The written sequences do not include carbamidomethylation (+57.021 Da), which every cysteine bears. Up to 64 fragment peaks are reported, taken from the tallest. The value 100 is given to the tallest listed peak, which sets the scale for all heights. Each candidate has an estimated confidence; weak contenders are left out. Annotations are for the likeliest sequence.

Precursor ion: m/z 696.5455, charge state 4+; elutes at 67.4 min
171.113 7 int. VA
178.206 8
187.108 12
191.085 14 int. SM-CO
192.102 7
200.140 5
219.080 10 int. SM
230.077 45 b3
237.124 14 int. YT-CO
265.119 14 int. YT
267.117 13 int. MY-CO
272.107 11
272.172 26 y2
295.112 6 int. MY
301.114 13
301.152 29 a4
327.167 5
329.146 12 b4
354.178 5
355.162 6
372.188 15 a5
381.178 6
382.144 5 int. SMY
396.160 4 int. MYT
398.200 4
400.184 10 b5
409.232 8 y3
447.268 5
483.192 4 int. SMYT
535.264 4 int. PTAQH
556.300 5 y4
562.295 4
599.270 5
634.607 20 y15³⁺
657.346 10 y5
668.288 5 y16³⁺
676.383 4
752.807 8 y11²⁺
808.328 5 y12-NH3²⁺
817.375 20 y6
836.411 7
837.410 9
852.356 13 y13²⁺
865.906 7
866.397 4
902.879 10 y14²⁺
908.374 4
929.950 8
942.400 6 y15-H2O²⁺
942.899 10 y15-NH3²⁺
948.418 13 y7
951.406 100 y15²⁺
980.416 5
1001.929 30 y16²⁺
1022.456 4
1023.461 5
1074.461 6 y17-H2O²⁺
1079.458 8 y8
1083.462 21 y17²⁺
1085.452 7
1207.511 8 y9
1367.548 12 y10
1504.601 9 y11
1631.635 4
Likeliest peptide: GGDVASMYTPTAQHCQMMCTFHPR (confidence 99%)
Precursor error: -0.5 ppm
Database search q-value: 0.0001
Species: Macaca mulatta
Residues the ladder does not order: G1-D3, S6-M7, A12-Q13, P23-R24

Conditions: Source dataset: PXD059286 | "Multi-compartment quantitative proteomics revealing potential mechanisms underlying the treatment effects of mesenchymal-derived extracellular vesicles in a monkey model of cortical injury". Material from Macaca mulatta was analysed. The digestion used trypsin. These are HCD spectra acquired on Orbitrap Fusion Lumos.